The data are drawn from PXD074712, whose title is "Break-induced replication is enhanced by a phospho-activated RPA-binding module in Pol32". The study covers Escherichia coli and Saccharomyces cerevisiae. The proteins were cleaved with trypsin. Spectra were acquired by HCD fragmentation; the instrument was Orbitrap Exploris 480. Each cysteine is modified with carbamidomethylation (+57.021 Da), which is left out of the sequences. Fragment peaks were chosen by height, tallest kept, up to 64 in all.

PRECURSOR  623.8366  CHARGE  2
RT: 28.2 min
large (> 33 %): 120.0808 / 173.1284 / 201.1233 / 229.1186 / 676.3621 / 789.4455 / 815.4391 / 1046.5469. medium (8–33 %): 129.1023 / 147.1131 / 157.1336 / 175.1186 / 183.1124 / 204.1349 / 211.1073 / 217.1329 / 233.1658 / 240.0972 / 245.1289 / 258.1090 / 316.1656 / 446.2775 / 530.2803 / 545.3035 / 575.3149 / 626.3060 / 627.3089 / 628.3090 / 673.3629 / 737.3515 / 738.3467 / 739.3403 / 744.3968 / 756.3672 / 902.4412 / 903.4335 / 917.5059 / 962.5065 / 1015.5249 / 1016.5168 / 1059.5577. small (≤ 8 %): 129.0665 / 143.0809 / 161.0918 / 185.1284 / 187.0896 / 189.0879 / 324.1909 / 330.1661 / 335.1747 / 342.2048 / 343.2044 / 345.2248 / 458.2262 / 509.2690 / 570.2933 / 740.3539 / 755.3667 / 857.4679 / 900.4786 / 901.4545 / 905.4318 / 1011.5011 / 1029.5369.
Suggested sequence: TVEQLTETGIR, 99%
Elemental formula: C52H91N15O20; Calculated monoisotopic mass: 1245.6565 Da; Mass error: +1.7 ppm; Cleavages seen: 7 of 10; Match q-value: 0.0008; Neutral mass: 1245.659 Da
Fragment assignments:
- a2, 173.1284
- y1, 175.1186
- b2-H2O, 183.1124
- b2, 201.1233
- internal VE-H2O, 211.1073
- internal VE, 229.1186
- internal EQ-H2O, 240.0972
- internal EQ, 258.1090
- b3, 330.1661
- y3, 345.2248
- b4, 458.2262
- y5, 575.3149
- y6, 676.3621
- y7, 789.4455
- y8-NH3, 900.4786
- b8, 902.4412
- y8, 917.5059
- y9, 1046.5469
Looks chimeric with: STPFAAQVAAER/2 at m/z 624.32, with b2 189.0879, y5 545.3035, y6 673.3629, y7 744.3968, y8 815.4391, y9 962.5065, y10 1059.5577